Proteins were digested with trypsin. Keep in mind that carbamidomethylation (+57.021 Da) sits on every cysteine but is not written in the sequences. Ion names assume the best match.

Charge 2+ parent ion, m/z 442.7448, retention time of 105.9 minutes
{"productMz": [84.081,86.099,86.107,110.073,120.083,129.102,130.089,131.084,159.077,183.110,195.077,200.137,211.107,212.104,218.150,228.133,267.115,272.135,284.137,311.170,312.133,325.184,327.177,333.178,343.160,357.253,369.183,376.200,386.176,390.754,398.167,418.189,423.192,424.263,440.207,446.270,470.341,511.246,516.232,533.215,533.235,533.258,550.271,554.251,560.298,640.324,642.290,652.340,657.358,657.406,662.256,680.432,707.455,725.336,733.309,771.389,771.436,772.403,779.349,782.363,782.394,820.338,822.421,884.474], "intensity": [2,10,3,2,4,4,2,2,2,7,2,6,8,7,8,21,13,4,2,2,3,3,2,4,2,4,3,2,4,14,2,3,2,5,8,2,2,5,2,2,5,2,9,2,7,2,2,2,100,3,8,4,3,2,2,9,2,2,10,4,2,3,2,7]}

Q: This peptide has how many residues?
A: Residues: 8.

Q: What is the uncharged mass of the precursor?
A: (m/z − 1.00728) × 2 = 883.475 Da.

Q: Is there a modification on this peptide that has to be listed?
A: Modifications to report: none.

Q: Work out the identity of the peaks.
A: 84.081 = immonium K-NH3 | 86.099 = immonium L/I | 129.102 = y1-H2O | 200.137 = a2 | 211.107 = b2-NH3 | 212.104 = internal NP | 218.150 = y2 | 228.133 = b2 | 325.184 = b3 | 333.178 = y3 | 343.160 = internal NID | 511.246 = internal PNIDA | 560.298 = y5 | 640.324 = y6-NH3 | 657.358 = y6 | 771.389 = y7 | 884.474 = prec

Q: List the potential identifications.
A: INPNIDAK (confident)

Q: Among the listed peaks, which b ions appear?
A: b2 and b3.

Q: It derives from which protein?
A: Diaminopimelate decarboxylase (lysA, B4XMC6, Helicobacter pylori), residues 136 to 143 (not unique: other genes encoding it, 1).

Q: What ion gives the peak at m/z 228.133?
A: At m/z 228.133: b2, corresponding to the first 2 residues (IN), charge 1+.